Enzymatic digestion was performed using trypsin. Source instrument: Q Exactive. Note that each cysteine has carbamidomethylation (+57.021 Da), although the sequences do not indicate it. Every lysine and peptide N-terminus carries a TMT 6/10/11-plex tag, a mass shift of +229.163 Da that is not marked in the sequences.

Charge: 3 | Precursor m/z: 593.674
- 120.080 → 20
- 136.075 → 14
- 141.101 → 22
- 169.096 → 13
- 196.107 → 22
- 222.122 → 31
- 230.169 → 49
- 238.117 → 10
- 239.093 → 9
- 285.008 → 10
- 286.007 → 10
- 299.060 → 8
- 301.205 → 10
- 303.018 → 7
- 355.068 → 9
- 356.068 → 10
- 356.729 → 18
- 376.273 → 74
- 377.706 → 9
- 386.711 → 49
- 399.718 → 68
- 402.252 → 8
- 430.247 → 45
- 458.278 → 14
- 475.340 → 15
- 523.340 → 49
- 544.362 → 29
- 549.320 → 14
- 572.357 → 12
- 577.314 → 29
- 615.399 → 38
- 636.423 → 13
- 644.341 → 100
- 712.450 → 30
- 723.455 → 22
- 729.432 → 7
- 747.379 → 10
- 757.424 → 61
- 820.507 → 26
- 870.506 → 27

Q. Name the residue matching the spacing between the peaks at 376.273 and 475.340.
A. Observed 99.067, residue mass 99.068, matched to valine (V).

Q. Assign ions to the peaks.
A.
| m/z | ion |
|---|---|
| 230.169 | tag ion |
| 356.729 | y5-H3PO4++ |
| 376.273 | y1 |
| 458.278 | b2 |
| 475.340 | y2 |
| 544.362 | y3-H3PO4 |
| 615.399 | y4-H3PO4 |
| 644.341 | b4 |
| 712.450 | y5-H3PO4 |
| 729.432 | a5 |
| 757.424 | b5 |
| 870.506 | b6 |

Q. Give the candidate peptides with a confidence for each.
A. LDADLLVPAS[+79.9663]VK
Reliability: very high

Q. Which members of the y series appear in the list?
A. y1 and y2.

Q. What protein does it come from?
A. PH-interacting protein (PHIP, Q8WWQ0), residues 1725 to 1736.

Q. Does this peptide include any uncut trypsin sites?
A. Missed cleavages: none.

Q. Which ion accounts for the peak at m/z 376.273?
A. Ion y1 is the peak at m/z 376.273: the last residue (K), charge 1+.